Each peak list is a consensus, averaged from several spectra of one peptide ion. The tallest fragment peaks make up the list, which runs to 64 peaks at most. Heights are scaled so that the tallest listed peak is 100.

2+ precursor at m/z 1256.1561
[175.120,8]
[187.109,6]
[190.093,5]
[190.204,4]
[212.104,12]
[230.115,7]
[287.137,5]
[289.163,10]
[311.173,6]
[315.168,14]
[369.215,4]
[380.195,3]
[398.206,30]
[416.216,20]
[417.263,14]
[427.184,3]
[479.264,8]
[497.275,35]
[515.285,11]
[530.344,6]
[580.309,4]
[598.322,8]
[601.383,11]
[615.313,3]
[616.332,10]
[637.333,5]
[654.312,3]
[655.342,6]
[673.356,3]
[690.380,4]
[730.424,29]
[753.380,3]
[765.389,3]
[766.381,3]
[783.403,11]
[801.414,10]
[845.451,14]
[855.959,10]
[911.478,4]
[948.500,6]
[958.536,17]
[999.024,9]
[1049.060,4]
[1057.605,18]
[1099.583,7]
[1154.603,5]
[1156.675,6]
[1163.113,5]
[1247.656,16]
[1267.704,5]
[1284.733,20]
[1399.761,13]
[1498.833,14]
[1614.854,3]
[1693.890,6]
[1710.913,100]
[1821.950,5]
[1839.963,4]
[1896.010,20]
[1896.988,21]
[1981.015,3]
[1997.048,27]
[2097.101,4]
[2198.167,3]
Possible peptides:
#1 SVQTVTGQPDVDQVVLDEAIKNR, firm
Modifications: none
Chemical formula: C106H179N31O39
Backbone bonds with an ion: 20 of 22
Stretches of unproven order: S1-V2, P9-D10
Annotation: y1 (175.12); b2 (187.11); internal QT-18 (212.10); internal QT (230.12); internal TGQ (287.14); y2 (289.16); b3 (315.17); b4-18 (398.21); b4 (416.22); y3 (417.26); internal PDVD (427.18); b5-18 (497.28); b5 (515.29); y4 (530.34); b6-18 (598.32); y5 (601.38); b6 (616.33); internal PDVDQV (654.31); b7-18 (655.34); b7 (673.36); y6 (730.42); b8-18 (783.40); b8 (801.41); y7 (845.45); y15^2 (855.96); y16-17^2 (911.48); y17^2 (948.50); y8 (958.54); y18^2 (999.02); y9 (1057.61); y21-17^2 (1154.60); y10 (1156.68); y21^2 (1163.11); precursor-17^2 (1247.66); y11-17 (1267.70); y11 (1284.73); y12 (1399.76); y13 (1498.83); y15-17 (1693.89); y15 (1710.91); y16-17 (1821.95); y18 (1997.05)

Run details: Derived from Escherichia coli. MS2 fragmentation method: HCD.